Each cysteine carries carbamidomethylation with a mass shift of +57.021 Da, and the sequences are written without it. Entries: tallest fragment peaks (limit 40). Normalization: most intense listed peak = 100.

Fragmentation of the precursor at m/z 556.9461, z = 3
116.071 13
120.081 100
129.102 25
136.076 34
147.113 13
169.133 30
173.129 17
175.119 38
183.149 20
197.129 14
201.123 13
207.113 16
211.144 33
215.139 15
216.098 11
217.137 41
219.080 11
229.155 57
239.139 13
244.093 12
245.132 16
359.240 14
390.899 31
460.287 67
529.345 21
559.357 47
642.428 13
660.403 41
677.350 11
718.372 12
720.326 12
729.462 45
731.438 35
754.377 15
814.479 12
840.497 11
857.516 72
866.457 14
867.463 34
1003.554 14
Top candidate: FSNEEIAM[+15.9949]ATVTALR
Estimated confidence: 99%
Elemental formula: C71H117N19O25S | Calculated mass: 1667.8189 Da | Mass error: -1.4 ppm | Matched intensity: 36% | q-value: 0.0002
Fragment annotation:
120.081 → immonium F
175.119 → y1+
207.113 → a2+
359.240 → y3+
460.287 → y4+
559.357 → y5+
660.403 → y6+
720.326 → b6+
731.438 → y7+
814.479 → y8-CH4SO+

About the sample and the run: The sample was obtained from Mus musculus. Sample details: material: whole brain lysate immunoprecipitate; treatment: anti-Gαo IP, GTPγS; dose: 100 µM nucleotide; extract: gel plug in-gel tryptic digest. The digesting enzyme was trypsin. The mass spectrometer used for acquisition was Q Exactive Plus.